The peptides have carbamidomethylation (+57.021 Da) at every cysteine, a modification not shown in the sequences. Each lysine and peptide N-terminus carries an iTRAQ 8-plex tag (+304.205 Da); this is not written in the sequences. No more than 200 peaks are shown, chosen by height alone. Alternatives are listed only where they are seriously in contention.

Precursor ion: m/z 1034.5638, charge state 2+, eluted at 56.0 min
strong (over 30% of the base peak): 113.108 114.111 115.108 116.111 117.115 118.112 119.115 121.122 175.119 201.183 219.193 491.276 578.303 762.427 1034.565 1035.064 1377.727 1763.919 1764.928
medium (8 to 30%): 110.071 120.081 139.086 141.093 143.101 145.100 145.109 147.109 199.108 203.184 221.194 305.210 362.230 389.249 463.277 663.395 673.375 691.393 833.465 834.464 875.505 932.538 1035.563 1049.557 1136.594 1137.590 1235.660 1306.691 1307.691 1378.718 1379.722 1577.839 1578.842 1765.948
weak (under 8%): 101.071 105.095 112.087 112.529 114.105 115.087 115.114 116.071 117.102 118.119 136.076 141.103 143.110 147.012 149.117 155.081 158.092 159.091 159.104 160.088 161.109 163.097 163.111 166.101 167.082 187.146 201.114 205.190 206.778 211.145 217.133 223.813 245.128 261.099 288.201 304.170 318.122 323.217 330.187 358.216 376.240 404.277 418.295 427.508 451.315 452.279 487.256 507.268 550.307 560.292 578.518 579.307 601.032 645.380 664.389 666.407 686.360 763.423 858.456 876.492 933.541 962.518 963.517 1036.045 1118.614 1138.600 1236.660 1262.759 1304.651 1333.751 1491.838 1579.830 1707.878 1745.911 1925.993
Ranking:
1. GESIAAVSSSPFLETLR - almost certain, 99%
Modifications: only the fixed ones
Precursor error: -1.2 ppm
Bond coverage: 13 of 16
Stretches of unproven order: P11-E14
Fragment ions: 175.12 y(1) | 288.20 y(2) | 389.25 y(3) | 875.51 y(7) | 962.52 y(8) | 1049.56 y(9) | 1136.59 y(10) | 1235.66 y(11) | 1306.69 y(12) | 1377.73 y(13) | 1577.84 y(15) | 362.23 b(1) | 491.28 b(2) | 578.30 b(3) | 691.39 b(4) | 762.43 b(5) | 833.47 b(6) | 932.54 b(7) | 158.09 y(1)-NH3 | 858.46 y(7)-NH3 | 560.29 b(3)-H2O | 673.38 b(4)-H2O | 463.28 a(2) | 550.31 a(3) | 663.40 a(4) | 1034.57 parent^2 | 217.13 int PF-CO | 245.13 int PF | 487.26 int PFLE | 112.09 imm R-NH3 | 305.21 intact tag | 113.11 reporter ion | 114.11 reporter ion | 114.11 reporter ion | 115.11 reporter ion | 115.11 reporter ion | 116.11 reporter ion | 117.10 reporter ion | 117.12 reporter ion | 118.11 reporter ion | 118.12 reporter ion | 119.12 reporter ion | 121.12 reporter ion | 579.31 b(3) 13C | 834.46 b(6) 13C | 933.54 b(7) 13C | 963.52 y(8) 13C | 1035.06 parent^2 13C | 1035.56 parent^2 13C2 | 1137.59 y(10) 13C | 1138.60 y(10) 13C2 | 1236.66 y(11) 13C | 1307.69 y(12) 13C | 1578.84 y(15) 13C

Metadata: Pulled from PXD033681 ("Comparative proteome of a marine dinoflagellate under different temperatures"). The material is from Prorocentrum donghaiense. The sample: material: cells; medium: K medium in filtered seawater (30 psu); itraq mix: 19, 22, 25 and 28 °C, two biological replicates each. The proteins underwent trypsin digestion. Precursors were fragmented using HCD; instrument: Q Exactive.